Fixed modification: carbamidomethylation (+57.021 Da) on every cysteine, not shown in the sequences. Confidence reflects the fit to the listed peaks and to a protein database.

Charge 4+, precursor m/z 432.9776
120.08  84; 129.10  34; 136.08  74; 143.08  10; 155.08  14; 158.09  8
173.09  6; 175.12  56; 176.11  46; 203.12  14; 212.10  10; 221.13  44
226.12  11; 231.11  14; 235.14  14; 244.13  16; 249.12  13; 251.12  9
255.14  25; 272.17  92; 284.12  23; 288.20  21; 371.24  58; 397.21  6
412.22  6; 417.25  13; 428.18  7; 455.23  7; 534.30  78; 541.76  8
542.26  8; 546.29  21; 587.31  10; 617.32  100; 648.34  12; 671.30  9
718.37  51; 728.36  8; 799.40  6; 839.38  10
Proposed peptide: KDPNSEKPGEIYVPR, high
Elemental formula: C76H121N21O25 | Monoisotopic mass: 1727.8842 Da | Share of listed intensity explained: 49% | Cleavages seen: 9 of 14 | Protein: Lipoxygenase (VLXC, A0A0R0IYE6) | Taxon: Glycine max | Observed mass: 1727.881 Da
Matched peaks: 136.08 immonium Y | 155.08 int PG | 158.09 y1-17 | 175.12 y1 | 212.10 int PN | 226.12 b2-18 | 244.13 b2 | 255.14 y2-17 | 272.17 y2 | 284.12 int PGE | 371.24 y3 | 397.21 int PGEI | 412.22 int EKPG | 428.18 int PNSE | 455.23 b4 | 534.30 y4 | 541.76 b10^2 | 542.26 b5 | 671.30 b6

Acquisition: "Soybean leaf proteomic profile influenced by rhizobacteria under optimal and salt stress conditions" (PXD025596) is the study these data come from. Species sampled: Glycine max. Sample conditions: material: leaf; setting: growth chamber, vermiculite; time: 28 days after planting. Protein cleavage by trypsin. Spectrometer: Q Exactive HF.